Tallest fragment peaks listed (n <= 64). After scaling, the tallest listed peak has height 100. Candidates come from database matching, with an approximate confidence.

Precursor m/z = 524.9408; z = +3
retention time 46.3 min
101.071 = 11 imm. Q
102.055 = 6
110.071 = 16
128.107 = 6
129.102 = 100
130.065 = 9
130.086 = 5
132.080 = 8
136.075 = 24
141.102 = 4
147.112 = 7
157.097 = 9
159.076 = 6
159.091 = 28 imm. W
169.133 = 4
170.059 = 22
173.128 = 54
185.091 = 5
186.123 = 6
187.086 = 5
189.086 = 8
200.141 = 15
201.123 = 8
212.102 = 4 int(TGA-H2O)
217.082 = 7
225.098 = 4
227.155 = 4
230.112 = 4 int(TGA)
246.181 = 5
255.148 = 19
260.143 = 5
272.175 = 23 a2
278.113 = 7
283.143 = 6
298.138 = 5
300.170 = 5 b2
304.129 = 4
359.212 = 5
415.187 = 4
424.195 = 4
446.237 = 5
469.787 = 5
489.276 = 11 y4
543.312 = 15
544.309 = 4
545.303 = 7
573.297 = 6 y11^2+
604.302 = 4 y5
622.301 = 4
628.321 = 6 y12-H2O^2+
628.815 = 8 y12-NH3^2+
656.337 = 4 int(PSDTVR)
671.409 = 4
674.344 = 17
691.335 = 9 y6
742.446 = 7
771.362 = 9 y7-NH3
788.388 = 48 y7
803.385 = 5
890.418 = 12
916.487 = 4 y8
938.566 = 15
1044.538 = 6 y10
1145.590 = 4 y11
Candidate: WLQTGAKPSDTVRN
ID confidence: 99%
PTMs: none
Theoretical neutral mass: 1571.8056 Da
Precursor mass error: -3.2 ppm
Backbone bonds with an ion: 8 of 13
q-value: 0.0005
Protein: Small ribosomal subunit protein bS16 (rpsP, P21474)
Species: Bacillus subtilis
Cleavage: one end was not made by the enzyme
Stretches of unproven order: W1-L2, G5-A6, T11-N14

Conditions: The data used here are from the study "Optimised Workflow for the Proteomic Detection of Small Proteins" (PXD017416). The sample was sourced from Bacillus subtilis subsp. subtilis str. 168. Recorded for this sample: strain: 168 trp+; material: cells (intracellular proteins); extract: Lys-C digest; method: Q Exactive, HCD. MS2 fragmentation method: HCD.